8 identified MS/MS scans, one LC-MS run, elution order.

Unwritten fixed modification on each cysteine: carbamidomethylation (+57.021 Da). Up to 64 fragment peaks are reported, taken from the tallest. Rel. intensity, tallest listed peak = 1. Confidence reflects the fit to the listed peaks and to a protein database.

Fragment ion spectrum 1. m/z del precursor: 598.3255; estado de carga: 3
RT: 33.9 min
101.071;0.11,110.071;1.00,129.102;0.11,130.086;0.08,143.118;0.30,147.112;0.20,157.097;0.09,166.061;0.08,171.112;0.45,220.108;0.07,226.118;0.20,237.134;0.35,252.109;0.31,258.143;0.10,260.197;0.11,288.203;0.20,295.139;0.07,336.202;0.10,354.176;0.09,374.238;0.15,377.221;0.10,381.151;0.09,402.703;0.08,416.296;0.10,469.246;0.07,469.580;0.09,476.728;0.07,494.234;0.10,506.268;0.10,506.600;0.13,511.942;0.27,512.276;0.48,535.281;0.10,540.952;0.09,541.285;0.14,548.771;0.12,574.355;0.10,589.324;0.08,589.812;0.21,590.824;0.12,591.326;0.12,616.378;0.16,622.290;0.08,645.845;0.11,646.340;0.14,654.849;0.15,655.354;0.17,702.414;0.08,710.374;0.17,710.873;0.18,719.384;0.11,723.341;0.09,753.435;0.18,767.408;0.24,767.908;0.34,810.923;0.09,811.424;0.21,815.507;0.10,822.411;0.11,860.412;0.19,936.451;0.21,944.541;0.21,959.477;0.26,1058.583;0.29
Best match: VASPQQAQEVHAEIRK selected as M+2 (confidence 0.99)
Molecular formula: C76H127N25O25
Residues the ladder does not order: V1-A2, P4-Q5, A7-V10, A12-E13, I14-R15
Peak annotations: 101.071 -> imm(Q); 110.071 -> imm(H); 129.102 -> y1-H2O; 130.086 -> y1-NH3; 143.118 -> a2; 147.112 -> y1; 171.112 -> b2; 258.143 -> b3; 354.176 -> PQQ internal; 377.221 -> y6++; 416.296 -> y3; 494.234 -> QEVH internal; 511.942 -> y13+++; 512.276 -> y13+++ isotope; 540.952 -> y14+++; 541.285 -> y14+++ isotope; 590.824 -> y10++; 591.326 -> y10++ isotope; 616.378 -> y5; 645.845 -> y11-H2O++; 646.340 -> y11-NH3++; 654.849 -> y11++; 655.354 -> y11++ isotope; 710.374 -> y12-NH3++; 710.873 -> y12-NH3++ isotope; 753.435 -> y6; 767.408 -> y13++; 767.908 -> y13++ isotope; 810.923 -> y14++; 811.424 -> y14++ isotope

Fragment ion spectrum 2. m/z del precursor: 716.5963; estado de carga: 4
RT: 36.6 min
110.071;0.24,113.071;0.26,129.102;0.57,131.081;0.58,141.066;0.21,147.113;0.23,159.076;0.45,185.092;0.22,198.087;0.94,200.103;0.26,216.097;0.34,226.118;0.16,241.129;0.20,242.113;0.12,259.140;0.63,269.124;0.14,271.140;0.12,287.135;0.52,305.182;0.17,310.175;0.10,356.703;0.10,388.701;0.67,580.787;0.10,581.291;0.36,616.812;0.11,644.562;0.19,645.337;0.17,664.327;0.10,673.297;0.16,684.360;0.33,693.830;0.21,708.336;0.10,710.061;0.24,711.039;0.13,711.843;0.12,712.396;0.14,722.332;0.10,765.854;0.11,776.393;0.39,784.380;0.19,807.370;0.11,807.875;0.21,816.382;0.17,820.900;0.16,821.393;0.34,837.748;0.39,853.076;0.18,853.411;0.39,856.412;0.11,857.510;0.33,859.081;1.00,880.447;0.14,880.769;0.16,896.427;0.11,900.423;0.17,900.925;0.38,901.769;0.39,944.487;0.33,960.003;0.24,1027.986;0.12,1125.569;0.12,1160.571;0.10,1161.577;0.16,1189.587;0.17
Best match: GTGAPQGTHGGAGTAGVSAHGSTPAPM(ox)GGISAK selected as M+2 (confidence 0.85)
Molecular formula: C117H189N39O43S
Residues the ladder does not order: G1-T2, P5-H9, G10-T14, G16-H20, G21-T23, P24-A25, P26-I30, S31-A32
Peak annotations: 110.071 -> imm(H); 129.102 -> y1-H2O; 131.081 -> a2; 141.066 -> b2-H2O; 147.113 -> y1; 159.076 -> b2; 198.087 -> b3-H2O; 216.097 -> b3; 226.118 -> PQ internal; 259.140 -> a4; 269.124 -> b4-H2O; 287.135 -> b4; 305.182 -> y3; 356.703 -> y8-CH4SO++; 388.701 -> y8++; 711.843 -> prec-NH3++++; 712.396 -> y8-CH4SO; 776.393 -> y8; 807.370 -> b9; 820.900 -> y18++; 853.076 -> b30+++; 853.411 -> b30+++ isotope; 856.412 -> y19++; 859.081 -> y29+++; 901.769 -> y31+++; 944.487 -> y10; 1027.986 -> y24++; 1189.587 -> y13

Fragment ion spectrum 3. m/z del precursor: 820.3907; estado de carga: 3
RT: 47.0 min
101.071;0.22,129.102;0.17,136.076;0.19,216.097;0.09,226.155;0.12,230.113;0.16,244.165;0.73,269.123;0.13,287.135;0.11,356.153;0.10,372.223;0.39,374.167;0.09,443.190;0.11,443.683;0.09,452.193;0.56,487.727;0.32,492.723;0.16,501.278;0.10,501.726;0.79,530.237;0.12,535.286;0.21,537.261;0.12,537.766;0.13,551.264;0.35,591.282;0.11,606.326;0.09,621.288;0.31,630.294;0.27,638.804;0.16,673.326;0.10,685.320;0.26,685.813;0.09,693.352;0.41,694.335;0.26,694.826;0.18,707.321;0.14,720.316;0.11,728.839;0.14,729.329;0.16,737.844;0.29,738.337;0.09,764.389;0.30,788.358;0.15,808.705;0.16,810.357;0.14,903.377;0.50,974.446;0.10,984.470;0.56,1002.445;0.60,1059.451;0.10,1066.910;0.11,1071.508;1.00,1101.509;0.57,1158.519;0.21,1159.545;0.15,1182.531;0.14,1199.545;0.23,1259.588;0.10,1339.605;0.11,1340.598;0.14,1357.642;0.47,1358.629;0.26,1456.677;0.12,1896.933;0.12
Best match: KRTDGDDDVVGTQSYGASAYGAPK selected as M+1 (confidence 0.99)
Molecular formula: C103H160N30O40
From protein: Uncharacterized protein (AXG93_1998s1250, A0A176VPV7)
Position in protein: 185-208
Residues the ladder does not order: K1-D4, G5-D6, Y15-G16, G21-A22, P23-K24
Peak annotations: 101.071 -> imm(Q); 129.102 -> y1-H2O; 136.076 -> imm(Y); 216.097 -> QS internal; 226.155 -> y2-H2O; 230.113 -> TQ internal; 244.165 -> y2; 269.123 -> GTQ-H2O internal; 287.135 -> GTQ internal; 372.223 -> y4; 374.167 -> GTQS internal; 443.190 -> b8-H2O++; 443.683 -> b8-NH3++; 452.193 -> b8++; 492.723 -> b9-H2O++; 501.278 -> b4; 501.726 -> b9++; 535.286 -> y5; 551.264 -> b10++; 591.282 -> y12-H2O++; 606.326 -> y6; 621.288 -> b12-H2O++; 630.294 -> b12++; 673.326 -> b6; 685.320 -> b13-H2O++; 685.813 -> b13-NH3++; 693.352 -> y7; 694.335 -> b13++; 728.839 -> b14-H2O++; 729.329 -> b14-NH3++; 737.844 -> b14++; 764.389 -> y8; 788.358 -> b7; 810.357 -> b15-H2O++; 903.377 -> b8; 974.446 -> a9; 984.470 -> y10; 1002.445 -> b9; 1071.508 -> y11; 1101.509 -> b10; 1158.519 -> b11; 1182.531 -> y12-NH3; 1259.588 -> b12; 1339.605 -> y14-H2O; 1340.598 -> y14-NH3; 1357.642 -> y14; 1456.677 -> b14-H2O

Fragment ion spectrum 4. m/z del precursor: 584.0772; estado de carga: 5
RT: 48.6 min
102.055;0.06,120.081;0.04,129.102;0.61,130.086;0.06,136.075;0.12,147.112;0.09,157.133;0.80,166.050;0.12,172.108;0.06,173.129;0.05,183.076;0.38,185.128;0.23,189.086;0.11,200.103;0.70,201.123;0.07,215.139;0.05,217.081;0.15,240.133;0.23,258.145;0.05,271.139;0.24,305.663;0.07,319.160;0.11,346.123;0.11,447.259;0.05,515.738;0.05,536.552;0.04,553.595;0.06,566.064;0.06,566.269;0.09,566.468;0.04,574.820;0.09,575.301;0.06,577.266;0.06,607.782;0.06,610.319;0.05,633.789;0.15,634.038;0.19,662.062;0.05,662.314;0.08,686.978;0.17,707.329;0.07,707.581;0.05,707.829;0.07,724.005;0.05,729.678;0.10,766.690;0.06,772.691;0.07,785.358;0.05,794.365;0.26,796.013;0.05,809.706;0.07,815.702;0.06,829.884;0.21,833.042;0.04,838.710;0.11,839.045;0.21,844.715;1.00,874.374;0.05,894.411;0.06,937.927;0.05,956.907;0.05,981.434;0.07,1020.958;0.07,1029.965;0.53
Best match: AQAISEEKPSSEAGVDREYEEYKGDK selected as M+1 (confidence 0.99)
Molecular formula: C123H191N33O49
Residues the ladder does not order: A1-Q2, G14-E21, G24-D25
Peak annotations: 102.055 -> imm(E); 129.102 -> y1-H2O; 130.086 -> y1-NH3; 136.075 -> imm(Y); 147.112 -> y1; 157.133 -> AI-CO internal; 172.108 -> a2; 173.129 -> IS-CO internal; 183.076 -> b2-NH3; 185.128 -> AI internal; 189.086 -> SE-CO internal; 200.103 -> b2; 201.123 -> IS internal; 217.081 -> SE internal; 240.133 -> EK-H2O internal; 258.145 -> EK internal; 271.139 -> b3; 305.663 -> y5++; 319.160 -> y3; 346.123 -> SEE internal; 447.259 -> y4; 553.595 -> y14+++; 610.319 -> y5; 686.978 -> y18+++; 729.678 -> y19+++; 772.691 -> y20+++; 785.358 -> y13-H2O++; 794.365 -> y13++; 815.702 -> y21+++; 829.884 -> y14++; 844.715 -> y22+++; 894.411 -> y15++; 937.927 -> y16++; 981.434 -> y17++; 1020.958 -> y18-H2O++; 1029.965 -> y18++

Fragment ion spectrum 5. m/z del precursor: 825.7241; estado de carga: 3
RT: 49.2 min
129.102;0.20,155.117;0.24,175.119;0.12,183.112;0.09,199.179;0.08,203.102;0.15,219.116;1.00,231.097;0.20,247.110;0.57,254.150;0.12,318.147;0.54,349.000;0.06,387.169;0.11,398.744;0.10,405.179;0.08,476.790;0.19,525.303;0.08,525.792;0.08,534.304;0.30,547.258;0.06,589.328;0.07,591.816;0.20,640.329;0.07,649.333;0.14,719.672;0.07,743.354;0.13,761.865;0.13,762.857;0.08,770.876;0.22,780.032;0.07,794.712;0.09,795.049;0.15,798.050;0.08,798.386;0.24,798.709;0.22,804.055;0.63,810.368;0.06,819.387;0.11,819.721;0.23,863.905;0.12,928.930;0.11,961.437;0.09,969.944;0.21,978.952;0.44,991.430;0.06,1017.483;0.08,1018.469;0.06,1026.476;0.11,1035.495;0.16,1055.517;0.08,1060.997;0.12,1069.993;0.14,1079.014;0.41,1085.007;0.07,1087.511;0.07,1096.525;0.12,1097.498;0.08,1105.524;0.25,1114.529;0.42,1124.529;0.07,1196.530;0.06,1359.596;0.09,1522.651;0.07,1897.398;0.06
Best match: M(ox)VASITEADQDDDDRAPLRPSR selected as M+1 (confidence 0.99)
Molecular formula: C99H164N32O40S
Residues the ladder does not order: M1-V2, T6-E7, Q10-D11, A16-S21
Peak annotations: 175.119 -> y1; 183.112 -> b2-CH4SO; 203.102 -> TE-CO internal; 219.116 -> a2; 231.097 -> TE internal; 247.110 -> b2; 254.150 -> b3-CH4SO; 318.147 -> b3; 387.169 -> b4-H2O; 398.744 -> y7++; 405.179 -> b4; 476.790 -> y8++; 525.303 -> y9-H2O++; 525.792 -> y9-NH3++; 534.304 -> y9++; 591.816 -> y10++; 640.329 -> y11-H2O++; 649.333 -> y11++; 719.672 -> y19+++; 743.354 -> y20+++; 761.865 -> y13-H2O++; 770.876 -> y13++; 804.055 -> prec-CH4SO+++; 819.387 -> b8; 819.721 -> prec-NH3+++; 863.905 -> y15++; 969.944 -> y17-H2O++; 978.952 -> y17++; 1035.495 -> y18++; 1069.993 -> y19-H2O++; 1079.014 -> y19++; 1105.524 -> y20-H2O++; 1114.529 -> y20++

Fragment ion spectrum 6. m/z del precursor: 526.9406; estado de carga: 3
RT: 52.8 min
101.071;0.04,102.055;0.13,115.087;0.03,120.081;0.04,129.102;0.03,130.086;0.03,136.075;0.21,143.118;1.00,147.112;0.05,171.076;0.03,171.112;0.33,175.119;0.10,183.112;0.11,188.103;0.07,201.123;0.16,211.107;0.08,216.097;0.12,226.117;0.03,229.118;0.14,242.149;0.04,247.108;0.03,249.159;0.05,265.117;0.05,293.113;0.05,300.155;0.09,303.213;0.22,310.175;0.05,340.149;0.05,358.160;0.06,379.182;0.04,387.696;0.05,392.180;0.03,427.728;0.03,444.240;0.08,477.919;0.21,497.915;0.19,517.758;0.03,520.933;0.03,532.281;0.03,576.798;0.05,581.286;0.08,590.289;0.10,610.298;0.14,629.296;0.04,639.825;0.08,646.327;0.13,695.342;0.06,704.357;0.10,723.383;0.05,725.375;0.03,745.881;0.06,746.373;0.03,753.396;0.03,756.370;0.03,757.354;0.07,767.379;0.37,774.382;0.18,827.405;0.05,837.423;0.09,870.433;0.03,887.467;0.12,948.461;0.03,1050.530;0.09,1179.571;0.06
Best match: GIEVEYLQNNDKR selected as M+1 (confidence 0.90)
Molecular formula: C67H108N20O24
Residues the ladder does not order: G1-I2, N10-D11
Peak annotations: 101.071 -> imm(Q); 102.055 -> imm(E); 136.075 -> imm(Y); 143.118 -> a2; 171.112 -> b2; 175.119 -> y1; 201.123 -> EV-CO internal; 211.107 -> EV-H2O internal; 229.118 -> EV internal; 242.149 -> LQ internal; 265.117 -> EY-CO internal; 293.113 -> EY internal; 300.155 -> b3; 303.213 -> y2; 340.149 -> EVE-H2O internal; 358.160 -> EVE internal; 379.182 -> y6-NH3++; 387.696 -> y6++; 392.180 -> VEY internal; 444.240 -> y7++; 532.281 -> y4; 581.286 -> y9-H2O++; 590.289 -> y9++; 629.296 -> y5-NH3; 639.825 -> y10++; 646.327 -> y5; 695.342 -> y11-H2O++; 756.370 -> y6-H2O; 757.354 -> y6-NH3; 774.382 -> y6; 870.433 -> y7-NH3; 887.467 -> y7; 1050.530 -> y8; 1179.571 -> y9

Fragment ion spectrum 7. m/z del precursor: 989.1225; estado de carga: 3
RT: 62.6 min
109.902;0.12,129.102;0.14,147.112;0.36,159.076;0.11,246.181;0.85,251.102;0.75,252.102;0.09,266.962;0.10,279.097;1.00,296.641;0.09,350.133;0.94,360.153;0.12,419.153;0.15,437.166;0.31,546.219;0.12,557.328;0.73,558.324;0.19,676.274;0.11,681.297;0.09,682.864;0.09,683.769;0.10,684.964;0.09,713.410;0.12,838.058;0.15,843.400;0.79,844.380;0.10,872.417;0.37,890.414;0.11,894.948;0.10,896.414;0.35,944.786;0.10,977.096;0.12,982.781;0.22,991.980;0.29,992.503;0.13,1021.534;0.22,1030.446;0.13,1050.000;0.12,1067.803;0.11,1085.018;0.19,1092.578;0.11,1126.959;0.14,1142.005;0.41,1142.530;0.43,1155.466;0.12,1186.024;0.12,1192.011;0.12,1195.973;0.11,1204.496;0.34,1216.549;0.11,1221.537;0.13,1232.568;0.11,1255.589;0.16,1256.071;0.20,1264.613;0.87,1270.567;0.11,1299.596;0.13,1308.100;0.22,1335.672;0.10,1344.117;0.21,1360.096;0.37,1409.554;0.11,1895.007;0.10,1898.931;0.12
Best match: DYASPFDADGHGSHTAATAAGNHGVPVDVK selected as M+1 (confidence 0.90)
Molecular formula: C127H186N38O45
From protein: Subtilisin-like protease SBT2.5 (AXG93_4542s1220, A0A176W233)
Position in protein: 247-276
Residues the ladder does not order: D1-Y2, P5-F6, A8-D9, G10-H11, G12-A19, G21-H23, G24-V25, P26-D28
Peak annotations: 129.102 -> y1-H2O; 147.112 -> y1; 159.076 -> AS internal; 246.181 -> y2; 251.102 -> a2; 279.097 -> b2; 350.133 -> b3; 360.153 -> PFD internal; 419.153 -> b4-H2O; 437.166 -> b4; 546.219 -> PFDAD internal; 557.328 -> y5; 681.297 -> b6; 713.410 -> y7; 894.948 -> y19++; 982.781 -> prec-H2O+++; 991.980 -> y21++; 1021.534 -> y10; 1085.018 -> y23++; 1092.578 -> y11; 1142.530 -> y24++; 1204.496 -> b25++; 1255.589 -> y26-H2O++; 1256.071 -> y26-NH3++; 1264.613 -> y26++; 1299.596 -> y27-NH3++; 1308.100 -> y27++; 1360.096 -> b28++

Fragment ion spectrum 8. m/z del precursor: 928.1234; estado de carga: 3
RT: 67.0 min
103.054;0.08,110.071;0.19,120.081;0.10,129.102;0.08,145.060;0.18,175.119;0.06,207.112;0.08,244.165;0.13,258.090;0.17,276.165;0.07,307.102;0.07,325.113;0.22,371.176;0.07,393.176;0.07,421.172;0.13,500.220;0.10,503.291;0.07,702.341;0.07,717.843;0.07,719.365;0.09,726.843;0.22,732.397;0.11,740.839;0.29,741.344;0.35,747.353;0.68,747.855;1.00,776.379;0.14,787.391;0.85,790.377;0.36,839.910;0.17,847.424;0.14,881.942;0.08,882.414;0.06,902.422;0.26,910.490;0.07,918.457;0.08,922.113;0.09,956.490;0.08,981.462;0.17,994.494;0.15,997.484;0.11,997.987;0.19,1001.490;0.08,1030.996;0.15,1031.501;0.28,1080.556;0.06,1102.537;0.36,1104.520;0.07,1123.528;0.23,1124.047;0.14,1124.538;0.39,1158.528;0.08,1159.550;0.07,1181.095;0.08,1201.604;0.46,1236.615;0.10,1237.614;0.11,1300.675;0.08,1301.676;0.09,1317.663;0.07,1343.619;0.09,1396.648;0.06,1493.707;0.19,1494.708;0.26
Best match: FSGELSVVHSDGQHVVTVDPSTGNSPK selected as M+2 (confidence 0.99)
Molecular formula: C119H186N34O43
From protein: Uncharacterized protein (AXG93_4492s1540, A0A176W6C3)
Position in protein: 54-80
Residues the ladder does not order: F1-E4, S6-V7, S10-D11, G12-Q13, P20-S25, P26-K27
Peak annotations: 110.071 -> imm(H); 120.081 -> imm(F); 129.102 -> y1-H2O; 145.060 -> SG internal; 207.112 -> a2; 244.165 -> y2; 393.176 -> a4; 421.172 -> b4; 702.341 -> b7-H2O; 719.365 -> y14++; 740.839 -> b14++; 741.344 -> b14++ isotope; 787.391 -> y8; 790.377 -> b15++; 839.910 -> b16++; 902.422 -> y9; 956.490 -> b9; 981.462 -> y19++; 997.484 -> b19++; 997.987 -> b19++ isotope; 1001.490 -> y10; 1030.996 -> y20++; 1031.501 -> y20++ isotope; 1102.537 -> y11; 1124.047 -> y22++; 1158.528 -> b11; 1159.550 -> b23-H2O++; 1201.604 -> y12; 1236.615 -> y24-NH3++; 1300.675 -> y13; 1301.676 -> y13 isotope; 1343.619 -> b13

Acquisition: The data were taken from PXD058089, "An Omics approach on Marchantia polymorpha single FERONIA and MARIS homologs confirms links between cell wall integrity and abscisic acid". The sample originates from Marchantia polymorpha. Sample details: run type: fraction series; material: thallus with rhizoids; pooled conditions: Tak-1, Tak-2, Mpfer-1, Mpmri-1; extract: strong cation exchange fractionation; fraction: SCX fraction 8. The protein sample was treated with trypsin for digestion. Peptides were fragmented with HCD and the spectra were recorded on Q Exactive Plus.